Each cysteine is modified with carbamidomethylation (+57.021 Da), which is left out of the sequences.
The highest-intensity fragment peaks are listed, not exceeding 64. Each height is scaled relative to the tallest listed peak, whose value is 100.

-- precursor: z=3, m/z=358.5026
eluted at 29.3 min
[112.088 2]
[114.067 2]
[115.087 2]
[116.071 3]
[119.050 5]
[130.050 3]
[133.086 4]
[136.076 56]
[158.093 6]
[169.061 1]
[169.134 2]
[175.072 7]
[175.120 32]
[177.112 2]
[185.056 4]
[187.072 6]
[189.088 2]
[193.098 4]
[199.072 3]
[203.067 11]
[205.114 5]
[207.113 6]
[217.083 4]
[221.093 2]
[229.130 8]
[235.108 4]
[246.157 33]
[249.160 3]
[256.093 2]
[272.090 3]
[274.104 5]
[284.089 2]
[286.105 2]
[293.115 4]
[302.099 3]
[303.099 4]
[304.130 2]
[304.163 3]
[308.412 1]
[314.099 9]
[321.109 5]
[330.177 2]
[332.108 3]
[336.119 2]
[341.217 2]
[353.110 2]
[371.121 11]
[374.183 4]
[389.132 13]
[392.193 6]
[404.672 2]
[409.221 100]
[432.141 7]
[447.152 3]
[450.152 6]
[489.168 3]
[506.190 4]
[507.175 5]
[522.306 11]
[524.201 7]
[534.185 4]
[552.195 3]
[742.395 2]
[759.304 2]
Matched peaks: 112.09 [immonium R-NH3], 136.08 [immonium Y], 158.09 [y1-NH3], 169.06 [int EG-H2O], 175.07 [a2], 175.12 [y1], 185.06 [b2-H2O], 187.07 [int EG], 189.09 [int SE-CO], 193.10 [int GY-CO], 199.07 [int SE-H2O], 203.07 [b2], 205.11 [y3(2+)], 207.11 [int YA-CO], 217.08 [int SE], 221.09 [int GY], 229.13 [y2-NH3], 235.11 [int YA], 246.16 [y2], 256.09 [int SEG-H2O], 274.10 [int SEG], 314.10 [b3-H2O], 332.11 [b3], 371.12 [b4-H2O], 389.13 [b4], 392.19 [y3-NH3], 409.22 [y3], 522.31 [y4], 524.20 [a5], 534.19 [b5-H2O], 552.20 [b5], 742.40 [y6]
Rank 1: DSEGYIYAR
Match confidence: 99%
Mods: none
Molecular formula: C47H68N12O17
Source protein: Aminoacylase-1 (ACY1, Q03154)
Protein positions: 101-109
Neutral mass: 1072.486 Da

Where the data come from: Organism(s): Homo sapiens. Protein cleavage by trypsin. Fragmentation was done with HCD.